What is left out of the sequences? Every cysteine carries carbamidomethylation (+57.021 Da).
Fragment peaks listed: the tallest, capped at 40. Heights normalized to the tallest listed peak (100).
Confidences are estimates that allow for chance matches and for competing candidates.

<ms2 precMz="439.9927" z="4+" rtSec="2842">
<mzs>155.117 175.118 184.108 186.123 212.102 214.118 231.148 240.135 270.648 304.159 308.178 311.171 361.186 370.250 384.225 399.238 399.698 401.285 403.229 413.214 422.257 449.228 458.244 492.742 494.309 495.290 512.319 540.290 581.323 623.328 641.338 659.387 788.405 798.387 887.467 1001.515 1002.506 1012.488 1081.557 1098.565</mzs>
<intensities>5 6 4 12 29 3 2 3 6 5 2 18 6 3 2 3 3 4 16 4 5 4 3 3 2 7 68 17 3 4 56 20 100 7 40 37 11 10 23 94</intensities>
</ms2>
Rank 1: KQLAAFPNVFTHVER (prob. 0.99)
Modified residues: none | Calculated mass: 1755.9420 Da | Precursor mass error: -0.2 ppm | Share of listed intensity explained: 90% | Bonds covered: 11 of 14 | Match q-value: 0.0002 | Protein: Protein held out wings (how, O01367) | Observed mass: 1755.942 Da | Order not fixed by the main ion series: K1-L3
Peak annotations:
- y1, 175.118
- y2, 304.159
- y3, 403.229
- y4, 540.290
- y4^2, 270.648
- y5, 641.338
- y6, 788.405
- y7, 887.467
- y8, 1001.515
- y9, 1098.565
- y10^2, 623.328
- b3, 370.250
- b5, 512.319
- b6, 659.387
- y8-NH3^2, 492.742
- y9-NH3, 1081.557
- b2-NH3, 240.135
- b5-H2O, 494.309
- b5-NH3, 495.290
- int. PN-CO, 184.108
- int. NV-CO, 186.123
- int. PN, 212.102
- int. NV, 214.118
- int. PNV, 311.171
- int. NVF, 361.186
- int. QLAA, 384.225

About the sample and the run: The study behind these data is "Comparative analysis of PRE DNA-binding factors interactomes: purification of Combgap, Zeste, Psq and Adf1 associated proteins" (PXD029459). Sample species: Drosophila melanogaster. Affinity purification coupled to mass spectrometry was used to identify proteins associated with four Polycomb Response Element DNA-binding factors (Combgap, Psq, Zeste and Adf1) in Drosophila. Nuclear extracts from S2 cells were immunoprecipitated with polyclonal antibodies against each factor or with non-immune rabbit IgG as a control, each in triplicate. Sample conditions: strain: S2 cells; material: nuclear extract; extract: immunoprecipitation eluate. Peptides were generated by digestion with trypsin. Acquisition was done on Orbitrap Fusion Lumos.